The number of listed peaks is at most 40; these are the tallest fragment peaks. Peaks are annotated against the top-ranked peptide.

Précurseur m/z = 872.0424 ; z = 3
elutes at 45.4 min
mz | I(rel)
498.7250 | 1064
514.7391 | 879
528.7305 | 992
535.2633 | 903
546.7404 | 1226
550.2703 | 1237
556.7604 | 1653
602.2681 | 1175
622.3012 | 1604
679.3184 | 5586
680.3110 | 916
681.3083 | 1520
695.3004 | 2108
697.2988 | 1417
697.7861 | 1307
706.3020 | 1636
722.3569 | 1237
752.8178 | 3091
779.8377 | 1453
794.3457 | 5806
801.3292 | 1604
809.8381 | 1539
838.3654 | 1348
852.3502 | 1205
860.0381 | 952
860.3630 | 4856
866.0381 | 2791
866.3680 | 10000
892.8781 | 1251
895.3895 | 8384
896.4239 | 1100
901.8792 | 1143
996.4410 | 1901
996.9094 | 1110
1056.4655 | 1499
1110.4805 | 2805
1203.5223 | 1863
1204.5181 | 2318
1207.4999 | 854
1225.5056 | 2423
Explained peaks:
- y4, 535.2633
- y5, 622.3012
- y6, 679.3184
- y7, 794.3457
- y8, 895.3895
- y9, 996.4410
- y9++, 498.7250
- y10, 1110.4805
- y11, 1225.5056
- y12++, 706.3020
- y13++, 779.8377
- b6, 550.2703
- b8, 722.3569
- b10, 896.4239
- b11, 1056.4655
- b11++, 528.7305
- b12, 1203.5223
- b12++, 602.2681
- b13++, 695.3004
- b14++, 752.8178
- b15++, 809.8381
- b16++, 860.3630
- b19++, 996.9094
- y10-H2O++, 546.7404
- y11-H2O, 1207.4999
- y12-H2O++, 697.2988
- y12-NH3++, 697.7861
- b15-NH3++, 801.3292
- b17-H2O++, 901.8792
- precursor-H2O+++, 866.0381
- precursor-NH3+++, 866.3680
- b12 M+1, 1204.5181
Rank 1: NGAGLHTASSC(cam)FWDNTTDGSC(cam)TVR (confident)
PTMs: carbamidomethylation on C11 and carbamidomethylation on C21
Chemical formula: C106H160N34O40S2
Monoisotopic mass: 2613.0972 Da
Mass error: +3.1 ppm
Share of listed intensity explained: 89%
Bonds covered: 13 of 23
Neutral mass: 2613.105 Da
Residues whose order the peaks leave open: N1-H6, T7-A8, C21-R24

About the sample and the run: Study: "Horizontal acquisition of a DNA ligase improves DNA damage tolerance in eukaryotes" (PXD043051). The sample under study is from Adineta vaga. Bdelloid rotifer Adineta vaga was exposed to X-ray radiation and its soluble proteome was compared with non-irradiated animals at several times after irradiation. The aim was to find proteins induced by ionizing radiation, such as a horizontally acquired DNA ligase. Sample conditions: material: whole animal soluble protein extract. For digestion, trypsin was used. The instrument used was timsTOF Pro.